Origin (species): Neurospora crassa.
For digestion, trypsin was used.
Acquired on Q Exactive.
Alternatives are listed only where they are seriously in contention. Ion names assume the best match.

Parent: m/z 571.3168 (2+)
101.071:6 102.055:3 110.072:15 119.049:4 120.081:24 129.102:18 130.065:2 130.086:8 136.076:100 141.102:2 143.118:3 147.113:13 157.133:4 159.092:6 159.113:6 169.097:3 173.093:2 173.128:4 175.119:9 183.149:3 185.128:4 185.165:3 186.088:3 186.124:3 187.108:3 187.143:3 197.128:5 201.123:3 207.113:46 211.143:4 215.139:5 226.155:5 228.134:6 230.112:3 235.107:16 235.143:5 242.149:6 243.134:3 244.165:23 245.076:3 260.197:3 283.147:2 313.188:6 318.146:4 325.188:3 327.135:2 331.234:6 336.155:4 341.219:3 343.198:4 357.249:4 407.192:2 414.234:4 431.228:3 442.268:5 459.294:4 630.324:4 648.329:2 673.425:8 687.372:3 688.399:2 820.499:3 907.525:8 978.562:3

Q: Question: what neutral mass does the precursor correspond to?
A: Take the m/z, subtract 1.00728, multiply what remains by 2, and you get 1140.619 Da.

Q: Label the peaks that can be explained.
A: {"immonium Q": 101.071, "immonium F": 120.081, "y(1)-H2O": 129.102, "y(1)-NH3": 130.086, "immonium Y": 136.076, "y(1)": 147.113, "internal AL-CO": 157.133, "internal AL": 185.128, "internal TL-CO": 187.143, "internal TL-H2O": 197.128, "a(2)": 207.113, "internal TL": 215.139, "b(2)": 235.107, "internal LQ": 242.149, "y(2)": 260.197, "internal LQA": 313.188, "internal SFT-H2O": 318.146, "internal TLQ-H2O": 325.188, "y(3)": 331.234, "internal SFT": 336.155, "internal TLQ": 343.198, "internal ASFT": 407.192, "internal TLQA": 414.234, "y(4)-NH3": 442.268, "y(4)": 459.294, "y(6)": 673.425, "y(7)": 820.499, "y(8)": 907.525, "y(9)": 978.562}

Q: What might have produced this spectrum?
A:
1. YASFTLQALK - confident

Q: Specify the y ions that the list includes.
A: y1, y2, y3, y4, y6, y7, y8 and y9.

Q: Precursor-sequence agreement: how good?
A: The calculated m/z is 571.3162, so the error is +1.0 ppm.

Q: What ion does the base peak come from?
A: The ion immonium Y gives the peak at m/z 136.076; it corresponds to the immonium ion of tyrosine.

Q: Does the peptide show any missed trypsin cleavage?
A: None were missed.